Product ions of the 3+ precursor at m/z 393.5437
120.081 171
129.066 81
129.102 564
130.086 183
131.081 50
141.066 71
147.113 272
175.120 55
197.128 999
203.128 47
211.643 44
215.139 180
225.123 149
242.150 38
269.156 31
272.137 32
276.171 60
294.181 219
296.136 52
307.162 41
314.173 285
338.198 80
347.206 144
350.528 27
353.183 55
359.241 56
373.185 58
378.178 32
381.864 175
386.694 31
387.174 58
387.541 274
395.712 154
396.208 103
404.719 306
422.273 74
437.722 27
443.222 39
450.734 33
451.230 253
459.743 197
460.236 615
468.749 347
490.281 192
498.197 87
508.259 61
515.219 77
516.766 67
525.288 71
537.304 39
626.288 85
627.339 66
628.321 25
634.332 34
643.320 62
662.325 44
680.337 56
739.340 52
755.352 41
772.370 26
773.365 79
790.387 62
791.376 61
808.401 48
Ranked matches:
1) ELQDRDKFK | 99%
Chemical formula: C51H83N15O17
Mass error: +0.1 ppm
Explained intensity: 58%
Cleavages seen: 8 of 8
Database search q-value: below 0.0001
Organism: Dicentrarchus labrax
Residues the ladder does not order: none
Annotation:
120.081 171 Imm-F
129.066 81 none
129.102 564 y_1-H2O
130.086 183 y_1-NH3
131.081 50 none
141.066 71 none
147.113 272 y_1
175.120 55 none
197.128 999 none
203.128 47 y_3-NH3++
211.643 44 y_3++
215.139 180 a_2
225.123 149 b_2-H2O
242.150 38 internal LQ
269.156 31 y_4++
272.137 32 internal DR
276.171 60 y_2-H2O
294.181 219 y_2
296.136 52 none
307.162 41 none
314.173 285 none
338.198 80 y_5-H2O++
347.206 144 y_5++
350.528 27 y_8+++
353.183 55 b_3-H2O
359.241 56 none
373.185 58 none
378.178 32 none
381.864 175 none
386.694 31 none
387.174 58 none
387.541 274 parent-H2O+++
395.712 154 y_6-H2O++
396.208 103 y_6-NH3++
404.719 306 y_6++
422.273 74 y_3
437.722 27 none
443.222 39 b_7++
450.734 33 none
451.230 253 none
459.743 197 y_7-H2O++
460.236 615 y_7-NH3++
468.749 347 y_7++
490.281 192 none
498.197 87 none
508.259 61 none
515.219 77 internal QDRD
516.766 67 b_8++
525.288 71 y_8++
537.304 39 y_4
626.288 85 none
627.339 66 none
628.321 25 none
634.332 34 none
643.320 62 none
662.325 44 none
680.337 56 none
739.340 52 b_6-H2O
755.352 41 none
772.370 26 none
773.365 79 none
790.387 62 none
791.376 61 none
808.401 48 none

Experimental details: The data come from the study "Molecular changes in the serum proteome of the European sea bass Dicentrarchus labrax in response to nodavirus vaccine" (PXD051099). The sample originates from Dicentrarchus labrax. Proteins were digested with trypsin. Spectra from Orbitrap Exploris 480.